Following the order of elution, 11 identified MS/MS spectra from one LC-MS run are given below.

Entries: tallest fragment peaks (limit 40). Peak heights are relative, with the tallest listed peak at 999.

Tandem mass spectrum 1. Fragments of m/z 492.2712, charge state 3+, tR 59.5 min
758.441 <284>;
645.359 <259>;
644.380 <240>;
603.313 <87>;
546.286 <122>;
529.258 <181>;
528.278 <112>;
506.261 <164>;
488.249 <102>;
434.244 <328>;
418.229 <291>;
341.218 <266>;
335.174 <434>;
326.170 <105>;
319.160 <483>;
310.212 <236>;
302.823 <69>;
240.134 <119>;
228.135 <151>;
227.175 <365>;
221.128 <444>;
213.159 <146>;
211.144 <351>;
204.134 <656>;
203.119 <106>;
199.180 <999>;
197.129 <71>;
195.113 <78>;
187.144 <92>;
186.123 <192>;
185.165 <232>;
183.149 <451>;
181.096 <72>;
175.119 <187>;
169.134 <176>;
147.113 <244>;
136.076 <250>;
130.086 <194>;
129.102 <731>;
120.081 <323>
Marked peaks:
120.081 → F immonium
129.102 → y1-H2O
130.086 → y1-NH3
147.113 → y1
186.123 → y2-H2O
204.134 → y2
221.128 → a2
310.212 → int(PIV)
326.170 → int(EPV)
335.174 → y3
434.244 → y4
488.249 → b4-H2O
506.261 → b4
603.313 → b5
644.380 → y6
Possible peptides:
1) TFKEPVEPIVMGK: firm, 99%
Formula: C68H111N15O19S
Calculated monoisotopic mass: 1473.7901 Da
Explained intensity: 43%
Taxon: Proteus mirabilis
Precursor neutral mass: 1473.792 Da

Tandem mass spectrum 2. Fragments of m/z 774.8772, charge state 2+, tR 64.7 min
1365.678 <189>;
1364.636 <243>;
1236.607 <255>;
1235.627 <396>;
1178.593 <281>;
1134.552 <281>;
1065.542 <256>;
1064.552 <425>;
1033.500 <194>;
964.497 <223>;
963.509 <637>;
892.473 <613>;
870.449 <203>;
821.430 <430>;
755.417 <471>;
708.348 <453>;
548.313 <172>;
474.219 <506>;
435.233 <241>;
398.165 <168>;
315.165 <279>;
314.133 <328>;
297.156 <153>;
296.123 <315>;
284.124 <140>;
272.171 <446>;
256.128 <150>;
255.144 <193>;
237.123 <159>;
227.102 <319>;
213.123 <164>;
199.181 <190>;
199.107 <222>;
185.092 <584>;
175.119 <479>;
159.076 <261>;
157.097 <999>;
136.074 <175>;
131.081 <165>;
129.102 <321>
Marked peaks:
136.074 → Y immonium
157.097 → a2
175.119 → y1
185.092 → b2
199.107 → int(PE-CO)
227.102 → int(PE)
255.144 → y2-NH3
272.171 → y2
284.124 → int(PEG)
296.123 → b3-H2O
314.133 → b3
398.165 → int(PEGN)
435.233 → y3
548.313 → y4
708.348 → y5
821.430 → y6
892.473 → y7
963.509 → y8
1064.552 → y9
1178.593 → y10
1235.627 → y11
1364.636 → y12
Possible peptides:
1) SPEGNTAAIC[Carbamidomethyl]IYPR: firm, 99%
Formula: C66H105N19O22S
Calculated monoisotopic mass: 1547.7402 Da
Explained intensity: 65%
Taxon: Proteus mirabilis
Precursor neutral mass: 1547.740 Da

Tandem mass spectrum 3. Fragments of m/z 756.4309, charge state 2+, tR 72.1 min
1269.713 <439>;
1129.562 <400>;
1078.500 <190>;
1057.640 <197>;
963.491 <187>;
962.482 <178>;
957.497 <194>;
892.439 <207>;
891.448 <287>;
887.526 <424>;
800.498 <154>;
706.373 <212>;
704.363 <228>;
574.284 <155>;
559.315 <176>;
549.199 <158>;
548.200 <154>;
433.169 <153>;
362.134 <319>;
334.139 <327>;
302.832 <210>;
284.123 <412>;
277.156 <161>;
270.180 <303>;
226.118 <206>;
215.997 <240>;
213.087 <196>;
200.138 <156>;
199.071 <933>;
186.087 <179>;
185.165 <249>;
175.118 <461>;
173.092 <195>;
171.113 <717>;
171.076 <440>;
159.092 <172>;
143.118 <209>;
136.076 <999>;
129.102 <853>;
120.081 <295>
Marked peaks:
175.118 → y1
226.118 → b2-NH3
800.498 → y7
887.526 → y8
1057.640 → y10
1269.713 → y12
Possible peptides:
1) KNPDAVSALTLNIR: good, 90%
Formula: C65H114N20O21
Calculated monoisotopic mass: 1510.8467 Da
Explained intensity: 15%
Taxon: Proteus mirabilis
Precursor neutral mass: 1510.847 Da

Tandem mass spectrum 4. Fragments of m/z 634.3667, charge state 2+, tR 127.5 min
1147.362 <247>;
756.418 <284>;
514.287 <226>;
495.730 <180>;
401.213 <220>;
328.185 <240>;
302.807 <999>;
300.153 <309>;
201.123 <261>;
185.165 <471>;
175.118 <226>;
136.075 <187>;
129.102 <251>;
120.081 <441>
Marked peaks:
175.118 → y1
185.165 → a2
300.153 → int(IDA)
328.185 → b3
401.213 → y3
756.418 → y6
Possible peptides:
1) VIDAIELLPER: good, 90%
Formula: C57H98N14O18
Calculated monoisotopic mass: 1266.7184 Da
Explained intensity: 39%
Taxon: Proteus mirabilis
Precursor neutral mass: 1266.719 Da

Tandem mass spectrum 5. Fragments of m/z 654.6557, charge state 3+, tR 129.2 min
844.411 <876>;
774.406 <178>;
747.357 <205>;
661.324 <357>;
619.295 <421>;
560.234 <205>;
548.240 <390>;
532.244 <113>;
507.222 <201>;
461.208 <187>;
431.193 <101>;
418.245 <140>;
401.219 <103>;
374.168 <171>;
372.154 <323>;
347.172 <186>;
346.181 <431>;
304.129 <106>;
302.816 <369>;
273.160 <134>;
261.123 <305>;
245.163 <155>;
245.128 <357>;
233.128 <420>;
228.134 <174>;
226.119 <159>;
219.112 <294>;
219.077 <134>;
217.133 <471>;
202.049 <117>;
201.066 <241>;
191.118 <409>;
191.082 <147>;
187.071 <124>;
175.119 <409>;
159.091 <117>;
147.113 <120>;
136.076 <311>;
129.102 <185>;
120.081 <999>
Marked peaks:
120.081 → F immonium
175.119 → y1
191.118 → a2
219.112 → b2
228.134 → int(AGV)
347.172 → b4
374.168 → int(PFE)
401.219 → int(GVPF)
431.193 → int(PFEG)
560.234 → int(PFEGE)
619.295 → y5
747.357 → y6
844.411 → y7
Possible peptides:
1) AFAGVPFEGELPQGQC[Carbamidomethyl]VR: good, 90%
Formula: C87H132N24O26S
Calculated monoisotopic mass: 1960.9465 Da
Explained intensity: 42%
Taxon: Proteus mirabilis
Precursor neutral mass: 1960.945 Da

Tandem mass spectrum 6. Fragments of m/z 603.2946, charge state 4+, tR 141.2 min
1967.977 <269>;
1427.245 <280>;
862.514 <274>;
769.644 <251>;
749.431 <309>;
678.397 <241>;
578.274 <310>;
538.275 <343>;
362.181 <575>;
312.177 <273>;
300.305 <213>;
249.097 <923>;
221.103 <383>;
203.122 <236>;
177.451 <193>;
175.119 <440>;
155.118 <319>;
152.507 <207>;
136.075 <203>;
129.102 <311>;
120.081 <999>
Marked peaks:
120.081 → F immonium
136.075 → Y immonium
175.119 → y1
221.103 → a2
249.097 → b2
312.177 → y2
362.181 → b3
538.275 → y4
578.274 → b5-H2O
Possible peptides:
1) [Gln->pyro-Glu]-QHLFSIDDEQLRPYFPEHR: good, 90%
Formula: C110H156N30O32
Calculated monoisotopic mass: 2409.1502 Da
Explained intensity: 59%
Taxon: Proteus mirabilis
Precursor neutral mass: 2409.149 Da

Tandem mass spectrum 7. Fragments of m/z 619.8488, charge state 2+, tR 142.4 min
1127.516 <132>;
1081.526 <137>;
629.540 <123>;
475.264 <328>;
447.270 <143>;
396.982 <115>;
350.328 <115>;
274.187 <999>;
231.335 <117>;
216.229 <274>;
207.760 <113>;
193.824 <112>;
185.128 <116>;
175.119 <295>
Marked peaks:
175.119 → y1
274.187 → y2
447.270 → a4
475.264 → b4
Possible peptides:
1) [Gln->pyro-Glu]-QLIHLVYDVR: good, 90%
Formula: C58H91N15O15
Calculated monoisotopic mass: 1237.6819 Da
Explained intensity: 57%
Taxon: Proteus mirabilis
Precursor neutral mass: 1237.683 Da

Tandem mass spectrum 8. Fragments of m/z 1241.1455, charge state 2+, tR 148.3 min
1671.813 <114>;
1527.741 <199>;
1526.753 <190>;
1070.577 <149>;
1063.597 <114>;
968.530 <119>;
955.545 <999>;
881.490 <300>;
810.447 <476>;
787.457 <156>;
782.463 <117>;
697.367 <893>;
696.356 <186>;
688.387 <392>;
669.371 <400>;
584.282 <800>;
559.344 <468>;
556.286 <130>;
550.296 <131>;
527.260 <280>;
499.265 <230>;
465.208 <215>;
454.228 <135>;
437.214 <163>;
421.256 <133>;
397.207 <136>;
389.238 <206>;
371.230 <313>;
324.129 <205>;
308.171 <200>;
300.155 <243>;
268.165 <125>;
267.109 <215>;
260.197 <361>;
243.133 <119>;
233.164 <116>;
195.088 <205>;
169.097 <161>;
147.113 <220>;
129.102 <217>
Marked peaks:
129.102 → y1-H2O
147.113 → y1
169.097 → int(PA)
195.088 → int(HG)
233.164 → a2
243.133 → int(LE)
260.197 → y2
267.109 → int(EH)
268.165 → int(PAV)
300.155 → int(AVE)
308.171 → int(HGI)
324.129 → int(EHG)
371.230 → y3-H2O
389.238 → y3
397.207 → int(PAVE)
421.256 → int(HGII)
437.214 → int(LEHG)
454.228 → int(PAVEG)
499.265 → a4
527.260 → b4
556.286 → a5
559.344 → y5
584.282 → b5
669.371 → a6
688.387 → y6
697.367 → b6
787.457 → y7
810.447 → b7
881.490 → b8
955.545 → y9
968.530 → b9
1063.597 → b10-H2O
1070.577 → y10
1526.753 → b14
Possible peptides:
1) FLEHGIIASLNTDDPAVEGIELK: firm, 99%
Formula: C111H177N27O37
Calculated monoisotopic mass: 2480.2799 Da
Explained intensity: 91%
Taxon: Proteus mirabilis
Precursor neutral mass: 2480.276 Da

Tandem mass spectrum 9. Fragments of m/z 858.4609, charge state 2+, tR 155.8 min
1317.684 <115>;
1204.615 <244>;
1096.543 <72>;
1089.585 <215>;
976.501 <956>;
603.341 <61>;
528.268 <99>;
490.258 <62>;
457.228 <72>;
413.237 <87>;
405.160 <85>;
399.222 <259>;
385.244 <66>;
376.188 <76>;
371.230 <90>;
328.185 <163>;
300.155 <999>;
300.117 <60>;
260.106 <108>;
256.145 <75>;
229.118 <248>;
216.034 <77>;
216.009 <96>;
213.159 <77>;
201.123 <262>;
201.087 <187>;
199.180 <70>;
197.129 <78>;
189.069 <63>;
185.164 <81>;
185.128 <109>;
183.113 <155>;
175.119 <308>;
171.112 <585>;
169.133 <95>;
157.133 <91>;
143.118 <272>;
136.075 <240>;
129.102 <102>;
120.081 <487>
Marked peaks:
120.081 → F immonium
143.118 → a2
171.112 → b2
175.119 → y1
185.164 → int(VI-CO)
201.087 → int(AE)
201.123 → int(EV-CO)
213.159 → int(VI)
229.118 → int(EV)
260.106 → int(C[Carbamidomethyl]V)
300.155 → b3
328.185 → int(VID)
371.230 → a4
399.222 → b4
405.160 → int(PFC[Carbamidomethyl])
413.237 → int(AEVI)
457.228 → int(EVID)
976.501 → y9
1089.585 → y10
1204.615 → y11
1317.684 → y12
Possible peptides:
1) VAEVIDIPFC[Carbamidomethyl]VAGGIR: good, 90%
Formula: C77H126N20O22S
Calculated monoisotopic mass: 1714.9076 Da
Explained intensity: 77%
Taxon: Proteus mirabilis
Precursor neutral mass: 1714.907 Da

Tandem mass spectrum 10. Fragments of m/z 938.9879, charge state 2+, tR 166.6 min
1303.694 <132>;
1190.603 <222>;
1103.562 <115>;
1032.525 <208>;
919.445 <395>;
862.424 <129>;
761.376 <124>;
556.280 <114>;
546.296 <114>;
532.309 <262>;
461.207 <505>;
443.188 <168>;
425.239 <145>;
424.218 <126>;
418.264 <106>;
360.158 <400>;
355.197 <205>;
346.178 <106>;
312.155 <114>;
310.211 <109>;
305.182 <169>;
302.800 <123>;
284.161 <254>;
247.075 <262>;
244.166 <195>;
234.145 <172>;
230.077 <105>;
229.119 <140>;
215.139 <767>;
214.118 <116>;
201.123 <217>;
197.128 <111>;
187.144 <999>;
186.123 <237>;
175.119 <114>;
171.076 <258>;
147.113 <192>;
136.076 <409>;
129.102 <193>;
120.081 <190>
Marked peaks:
129.102 → y1-H2O
147.113 → y1
187.144 → a2
197.128 → b2-H2O
201.123 → int(LS)
215.139 → b2
229.119 → int(DI)
230.077 → int(ND)
234.145 → y2
247.075 → int(MD)
305.182 → y3
346.178 → b3
360.158 → int(LMD)
418.264 → y4
461.207 → b4
532.309 → y5
556.280 → b5-H2O
761.376 → y7
862.424 → y8
919.445 → y9
1032.525 → y10
1103.562 → y11
1190.603 → y12
1303.694 → y13
Possible peptides:
1) TLMDILSALGTNDNLASK: firm, 99%
Formula: C79H137N21O29S
Calculated monoisotopic mass: 1875.9612 Da
Explained intensity: 68%
Taxon: Proteus mirabilis
Precursor neutral mass: 1875.961 Da

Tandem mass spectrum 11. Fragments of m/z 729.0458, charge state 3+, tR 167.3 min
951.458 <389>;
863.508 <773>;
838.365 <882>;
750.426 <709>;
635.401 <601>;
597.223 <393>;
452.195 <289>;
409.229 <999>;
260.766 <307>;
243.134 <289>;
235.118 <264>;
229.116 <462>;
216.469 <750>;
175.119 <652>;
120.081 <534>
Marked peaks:
175.119 → y1
229.116 → int(LD)
235.118 → int(PH)
243.134 → int(IE)
409.229 → y3
597.223 → b5
635.401 → y5
750.426 → y6
838.365 → b7
863.508 → y7
951.458 → b8
Possible peptides:
1) [Acetyl]-SDNHTLQIEEILDLLPHR: good, 90%
Formula: C95H153N27O32
Calculated monoisotopic mass: 2184.1175 Da
Explained intensity: 77%
Taxon: Proteus mirabilis
Precursor neutral mass: 2184.116 Da

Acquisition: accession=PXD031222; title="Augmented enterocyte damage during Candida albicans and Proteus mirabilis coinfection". The study covers Candida albicans and Proteus mirabilis HI4320. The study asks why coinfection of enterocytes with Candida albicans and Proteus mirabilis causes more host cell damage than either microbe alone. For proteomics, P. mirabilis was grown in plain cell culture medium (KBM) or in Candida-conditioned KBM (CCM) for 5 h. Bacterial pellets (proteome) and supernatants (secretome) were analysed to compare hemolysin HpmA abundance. Conditions of this sample: strain: HI4320; medium: KBM cell culture medium; treatment: none (unconditioned medium); time: 5 h. Digestion enzyme: trypsin. Instrument: Q Exactive HF.